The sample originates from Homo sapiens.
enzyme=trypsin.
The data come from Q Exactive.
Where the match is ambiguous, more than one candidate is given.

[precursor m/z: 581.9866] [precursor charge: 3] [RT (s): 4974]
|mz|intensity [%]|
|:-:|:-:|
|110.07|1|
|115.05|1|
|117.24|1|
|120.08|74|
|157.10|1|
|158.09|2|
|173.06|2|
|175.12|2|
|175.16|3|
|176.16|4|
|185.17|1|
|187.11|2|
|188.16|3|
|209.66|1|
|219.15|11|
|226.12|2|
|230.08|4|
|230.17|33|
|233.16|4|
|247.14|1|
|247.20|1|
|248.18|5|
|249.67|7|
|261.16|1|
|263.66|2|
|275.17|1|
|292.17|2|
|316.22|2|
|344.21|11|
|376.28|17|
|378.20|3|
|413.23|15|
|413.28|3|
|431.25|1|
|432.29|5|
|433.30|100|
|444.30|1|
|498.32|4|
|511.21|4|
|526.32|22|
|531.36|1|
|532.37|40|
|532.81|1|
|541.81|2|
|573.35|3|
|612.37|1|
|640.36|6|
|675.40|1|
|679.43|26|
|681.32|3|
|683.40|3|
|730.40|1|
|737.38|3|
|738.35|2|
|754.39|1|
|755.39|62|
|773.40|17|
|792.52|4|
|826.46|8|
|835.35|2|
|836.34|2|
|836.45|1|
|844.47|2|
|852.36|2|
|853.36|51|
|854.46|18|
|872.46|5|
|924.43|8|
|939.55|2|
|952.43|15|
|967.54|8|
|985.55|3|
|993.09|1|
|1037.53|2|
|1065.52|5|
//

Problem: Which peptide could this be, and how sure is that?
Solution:
1. (tmt)-NS(ph)LGGDVLFVGK(tmt) - 0.99

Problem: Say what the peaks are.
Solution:
  433.30 y2
  120.08 imm(F)
  755.39 b6-H3PO4
  853.36 b6
  532.37 y3
  230.17 cleaved tag
  679.43 y4
  526.32 b3-H3PO4
  854.46 b7-H3PO4
  376.28 y1
  413.23 b2-H3PO4
  952.43 b7
  344.21 b1
  219.15 internal FV-CO
  967.54 b8-H3PO4
  924.43 a7
  640.36 b5-H3PO4
  1065.52 b8
  511.21 b2
  233.16 internal LF-CO
  792.52 y5
  230.08 internal GGD
  681.32 b4
  1037.53 a8
  316.22 a1
  835.35 b6-H2O
  173.06 internal GD
  836.34 b6-NH3
  115.05 internal GG
  157.10 internal VG
  261.16 internal LF
  247.14 internal FV

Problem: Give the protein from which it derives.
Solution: 5'-3' exoribonuclease 2 (XRN2, Q9H0D6), residues 677 to 688.

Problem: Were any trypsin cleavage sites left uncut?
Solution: Missed sites: 0.

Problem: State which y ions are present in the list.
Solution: y1, y2, y3, y4 and y5.